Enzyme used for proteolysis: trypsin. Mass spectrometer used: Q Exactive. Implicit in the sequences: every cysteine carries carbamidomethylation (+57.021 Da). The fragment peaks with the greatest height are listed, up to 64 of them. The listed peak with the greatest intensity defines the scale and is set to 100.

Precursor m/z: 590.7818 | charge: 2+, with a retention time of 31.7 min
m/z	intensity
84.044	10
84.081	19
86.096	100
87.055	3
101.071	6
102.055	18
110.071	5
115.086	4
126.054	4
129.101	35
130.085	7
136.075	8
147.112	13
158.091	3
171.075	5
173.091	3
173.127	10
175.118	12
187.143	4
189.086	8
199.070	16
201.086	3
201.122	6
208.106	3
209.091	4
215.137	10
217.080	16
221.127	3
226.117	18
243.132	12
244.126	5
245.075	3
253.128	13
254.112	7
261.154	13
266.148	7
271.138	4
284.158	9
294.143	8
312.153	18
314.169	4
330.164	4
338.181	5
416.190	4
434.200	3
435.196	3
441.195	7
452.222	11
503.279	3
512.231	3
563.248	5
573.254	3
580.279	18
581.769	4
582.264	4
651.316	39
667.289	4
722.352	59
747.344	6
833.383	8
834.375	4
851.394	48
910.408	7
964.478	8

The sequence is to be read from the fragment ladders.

Neutral mass 1179.549 Da (precursor m/z 590.7818, 2+).

y series, C-terminal residue first, counted from water plus a proton (19.018):
y1 175.118: +156.100 = R
y2 338.181: +163.063 = Y
y3 452.222: +114.041 = N
y4 580.279: +128.057 = Q
y5 651.316: +71.037 = A
y6 722.352: +71.036 = A
y7 851.394: +129.042 = E
y8 964.478: +113.084 = L/I
Between the last y ion and the whole peptide (MH+): 216.08 = a gap (could be D + T, or E + S, in either order)

b ladder as read from the N-terminus, with a proton (1.007) as the base:
b2 217.080: +216.073 = a gap (could be D + T, or E + S, in either order)
b3 330.164: +113.084 = L/I

What the steps support is [216.073 Da]LEAAQNYR; they leave the rest open. L = Leu or Ile.

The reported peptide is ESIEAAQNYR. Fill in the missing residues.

216.073: ES, 216.075 by calculation
Total: 1179.552 Da calculated, 1179.549 Da from the precursor.

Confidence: almost certain
Fragment assignments: y1 at 175.118, y2 at 338.181, y3 at 452.222, y4 at 580.279, y5 at 651.316, y6 at 722.352, y7 at 851.394, y8 at 964.478, b2 at 217.080, b3 at 330.164, y1-NH3 at 158.091, y3-NH3 at 435.196, y4-NH3 at 563.248, y7-H2O at 833.383, y7-NH3 at 834.375, b2-H2O at 199.070, b3-H2O at 312.153, b4-H2O at 441.195, b5-H2O at 512.231, a1 at 102.055, a2 at 189.086, prec-H2O++ at 581.769, prec-NH3++ at 582.264, EA-CO internal at 173.091, SI-CO internal at 173.127, EA internal at 201.086, SI internal at 201.122, IE-CO internal at 215.137, IE internal at 243.132, AAQ internal at 271.138, IEA internal at 314.169, Imm-E-H2O at 84.044, Imm-L/I at 86.096, Imm-N at 87.055, Imm-Q at 101.071, Imm-Y at 136.075